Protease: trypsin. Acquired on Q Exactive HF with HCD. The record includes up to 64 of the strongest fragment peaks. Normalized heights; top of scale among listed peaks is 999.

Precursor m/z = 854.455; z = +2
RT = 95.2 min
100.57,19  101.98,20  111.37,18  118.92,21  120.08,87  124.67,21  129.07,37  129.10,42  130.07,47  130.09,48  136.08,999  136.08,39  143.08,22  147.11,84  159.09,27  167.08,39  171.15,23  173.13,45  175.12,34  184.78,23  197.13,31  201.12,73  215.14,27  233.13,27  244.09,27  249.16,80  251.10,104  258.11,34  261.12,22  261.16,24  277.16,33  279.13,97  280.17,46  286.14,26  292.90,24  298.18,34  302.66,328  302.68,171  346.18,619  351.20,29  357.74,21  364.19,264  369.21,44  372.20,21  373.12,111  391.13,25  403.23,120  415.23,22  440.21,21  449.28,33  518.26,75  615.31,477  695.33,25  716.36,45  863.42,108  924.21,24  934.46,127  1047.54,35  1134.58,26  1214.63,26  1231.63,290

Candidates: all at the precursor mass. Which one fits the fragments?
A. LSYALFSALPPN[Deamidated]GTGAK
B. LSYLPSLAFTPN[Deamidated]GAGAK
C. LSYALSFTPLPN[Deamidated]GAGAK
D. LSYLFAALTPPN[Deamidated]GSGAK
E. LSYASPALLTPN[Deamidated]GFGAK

B.

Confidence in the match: 0.99
Fragment annotation: 120.08: immonium F | 129.07: internal GA | 129.10: y(1)-H2O | 130.09: y(1)-NH3 | 136.08: immonium Y | 147.11: y(1) | 173.13: a(2) | 201.12: b(2) | 244.09: internal N[Deamidated]GA | 249.16: internal YL-CO | 251.10: internal SY | 277.16: internal YL | 280.17: internal LPS-H2O | 298.18: internal LPS | 346.18: b(3)-H2O | 364.19: b(3) | 369.21: internal PSLA | 403.23: y(5) | 518.26: y(6) | 615.31: y(7) | 716.36: y(8) | 863.42: y(9) | 934.46: y(10) | 1047.54: y(11) | 1134.58: y(12) | 1231.63: y(13)